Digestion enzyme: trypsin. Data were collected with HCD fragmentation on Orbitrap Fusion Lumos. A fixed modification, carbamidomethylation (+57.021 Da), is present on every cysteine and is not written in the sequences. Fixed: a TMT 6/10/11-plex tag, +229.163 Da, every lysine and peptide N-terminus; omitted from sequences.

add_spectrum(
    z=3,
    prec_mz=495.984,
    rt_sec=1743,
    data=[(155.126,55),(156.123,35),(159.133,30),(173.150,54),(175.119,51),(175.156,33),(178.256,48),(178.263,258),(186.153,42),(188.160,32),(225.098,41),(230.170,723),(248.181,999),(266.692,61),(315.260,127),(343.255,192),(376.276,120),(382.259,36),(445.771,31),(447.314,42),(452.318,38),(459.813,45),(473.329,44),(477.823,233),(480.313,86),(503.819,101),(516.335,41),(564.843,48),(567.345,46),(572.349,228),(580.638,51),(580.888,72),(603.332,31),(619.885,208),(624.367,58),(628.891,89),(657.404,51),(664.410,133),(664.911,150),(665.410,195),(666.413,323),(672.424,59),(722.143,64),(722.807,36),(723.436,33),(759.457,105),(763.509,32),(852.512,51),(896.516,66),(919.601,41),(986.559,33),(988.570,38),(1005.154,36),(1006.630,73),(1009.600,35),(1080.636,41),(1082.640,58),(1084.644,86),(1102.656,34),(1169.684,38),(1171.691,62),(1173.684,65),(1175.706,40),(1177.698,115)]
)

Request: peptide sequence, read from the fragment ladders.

The 3+ precursor ion, m/z 495.984, has neutral mass 1484.930 Da.

y ladder (C-terminus first), start = water + proton (19.018):
y1 376.276: +357.258 = K(+229.16)
y? 919.601: +543.325 = a gap consistent with K(+229.16) + W
y? 1006.630: +87.029 = S
From: last y ion; to: whole peptide (MH+); difference: 479.31 = a gap consistent with H + L/I, after taking off the terminal +229.16

We read the b series from the N-terminus, starting from a proton (1.007):
b1 343.255: +342.248 = L/I with the terminal +229.16
b2 480.313: +137.058 = H
b3 567.345: +87.032 = S
b4 624.367: +57.022 = G
What is left from the last b ion to MH+ less water: 843.56 = unidentified residues

The complement of y 376.276 lies 486.30 from b 624.367: a gap consistent with E + K(+229.16)

From these steps alone: LHSG<486.30>K. Any L could be I.

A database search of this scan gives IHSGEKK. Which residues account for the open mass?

- EK(+229.16): calculated 486.300, observed 486.30
Calculated mass 1484.928 Da; observed 1484.930 Da.

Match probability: 98%
Peak assignments: intact tag 230.170 | a1 315.260 | b1 343.255 | y1 376.276 | a2 452.318 | b2 480.313 | y5++ 503.819 | b3 567.345 | y6++ 572.349 | b4 624.367 | y4 919.601 | y5 1006.630